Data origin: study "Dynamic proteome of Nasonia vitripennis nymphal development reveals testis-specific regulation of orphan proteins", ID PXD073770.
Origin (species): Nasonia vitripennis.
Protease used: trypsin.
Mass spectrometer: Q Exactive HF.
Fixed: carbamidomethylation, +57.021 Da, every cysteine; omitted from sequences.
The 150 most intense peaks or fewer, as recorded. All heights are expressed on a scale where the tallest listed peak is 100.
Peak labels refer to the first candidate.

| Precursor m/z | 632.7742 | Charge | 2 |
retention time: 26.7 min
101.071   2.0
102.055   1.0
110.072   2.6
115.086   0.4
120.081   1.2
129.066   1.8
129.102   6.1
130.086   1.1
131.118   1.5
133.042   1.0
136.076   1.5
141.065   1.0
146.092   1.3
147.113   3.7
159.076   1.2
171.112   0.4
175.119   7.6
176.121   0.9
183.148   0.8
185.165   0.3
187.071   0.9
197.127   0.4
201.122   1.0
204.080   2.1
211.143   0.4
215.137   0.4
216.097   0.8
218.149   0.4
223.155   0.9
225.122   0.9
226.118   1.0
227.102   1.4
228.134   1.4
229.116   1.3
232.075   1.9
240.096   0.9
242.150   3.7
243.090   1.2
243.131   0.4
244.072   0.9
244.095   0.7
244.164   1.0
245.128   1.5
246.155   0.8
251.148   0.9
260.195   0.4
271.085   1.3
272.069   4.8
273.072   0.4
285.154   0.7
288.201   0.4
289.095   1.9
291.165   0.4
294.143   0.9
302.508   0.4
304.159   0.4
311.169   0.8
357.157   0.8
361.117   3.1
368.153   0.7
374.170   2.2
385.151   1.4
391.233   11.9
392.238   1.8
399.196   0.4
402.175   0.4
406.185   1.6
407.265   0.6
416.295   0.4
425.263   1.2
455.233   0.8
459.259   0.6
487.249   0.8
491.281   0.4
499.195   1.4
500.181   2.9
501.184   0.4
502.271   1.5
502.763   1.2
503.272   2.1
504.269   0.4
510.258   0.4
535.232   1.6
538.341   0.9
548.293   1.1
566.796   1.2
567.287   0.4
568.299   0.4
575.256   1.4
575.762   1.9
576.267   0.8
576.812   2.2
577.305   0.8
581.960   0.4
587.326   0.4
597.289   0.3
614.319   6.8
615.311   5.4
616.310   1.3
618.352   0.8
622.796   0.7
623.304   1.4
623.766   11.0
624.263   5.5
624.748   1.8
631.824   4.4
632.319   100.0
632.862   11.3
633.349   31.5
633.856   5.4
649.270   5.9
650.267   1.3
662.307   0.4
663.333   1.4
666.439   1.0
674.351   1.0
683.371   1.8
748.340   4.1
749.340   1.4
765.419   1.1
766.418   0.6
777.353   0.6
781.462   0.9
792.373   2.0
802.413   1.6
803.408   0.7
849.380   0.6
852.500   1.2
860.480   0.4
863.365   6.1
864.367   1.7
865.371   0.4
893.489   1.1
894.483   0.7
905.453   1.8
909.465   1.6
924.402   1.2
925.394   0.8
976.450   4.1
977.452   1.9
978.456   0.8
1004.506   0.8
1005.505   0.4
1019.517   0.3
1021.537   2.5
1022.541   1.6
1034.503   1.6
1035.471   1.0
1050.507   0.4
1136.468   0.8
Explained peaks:
175.119  y1
246.155  y2
406.185  y3
535.232  y4
649.270  y5
748.340  y6
863.365  y7
976.450  y8
1136.468  y9
289.095  b2
402.175  b3
271.085  b2-18
272.069  b2-17
385.151  b3-17
499.195  b4-18
500.181  b4-17
101.071  a1
623.766  parent-18(2+)
361.117  internal ECA
102.055  immonium E
133.042  immonium C(cam)
176.121  y1 isotope
273.072  b2-17 isotope
501.184  b4-17 isotope
624.263  parent-18(2+) isotope
650.267  y5 isotope
749.340  y6 isotope
864.367  y7 isotope
865.371  y7 2nd isotope
977.452  y8 isotope
978.456  y8 2nd isotope
Matches:
- QCLDVNECAR 0.99
PTMs: only the fixed ones
Molecular formula: C48H81N17O19S2
Theoretical neutral mass: 1263.5336 Da
Mass error: +0.2 ppm
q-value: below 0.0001
Protein: Dumpy (A0A7M7QVF9)
Residues: 224-233
Species: Nasonia vitripennis
Neutral mass: 1263.534 Da